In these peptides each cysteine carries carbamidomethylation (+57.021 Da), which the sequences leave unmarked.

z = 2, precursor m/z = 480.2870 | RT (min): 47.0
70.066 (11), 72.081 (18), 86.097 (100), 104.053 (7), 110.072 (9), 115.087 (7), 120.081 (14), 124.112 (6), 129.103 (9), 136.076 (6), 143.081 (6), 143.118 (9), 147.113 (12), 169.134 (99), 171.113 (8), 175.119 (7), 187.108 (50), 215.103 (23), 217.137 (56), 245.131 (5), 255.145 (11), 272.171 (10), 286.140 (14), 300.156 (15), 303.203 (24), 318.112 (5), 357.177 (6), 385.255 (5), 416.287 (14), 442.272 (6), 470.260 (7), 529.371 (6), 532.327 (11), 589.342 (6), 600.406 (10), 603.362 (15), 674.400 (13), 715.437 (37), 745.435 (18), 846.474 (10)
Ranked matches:
#1 LMDALIGVK: 0.99
Molecular formula: C43H78N10O12S
Monoisotopic mass: 958.5521 Da
Error: +7.6 ppm
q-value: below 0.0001
Protein: Methionine synthase (metH, A0ABY6I2M6)
Organism: Streptomyces peucetius
Peak identities: 72.081 -> V immonium, 86.097 -> L/I immonium, 104.053 -> M immonium, 129.103 -> y1-H2O, 143.118 -> internal IG-CO, 147.113 -> y1, 171.113 -> internal IG, 217.137 -> a2, 245.131 -> b2, 300.156 -> internal DAL, 303.203 -> y3, 318.112 -> internal MDA, 416.287 -> y4, 529.371 -> y5, 600.406 -> y6, 715.437 -> y7, 846.474 -> y8

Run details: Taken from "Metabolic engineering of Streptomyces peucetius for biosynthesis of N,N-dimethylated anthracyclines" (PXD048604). The sample derives from Streptomyces peucetius subsp. caesius. Enzyme: trypsin. Which instrument and fragmentation? Q Exactive HF and HCD.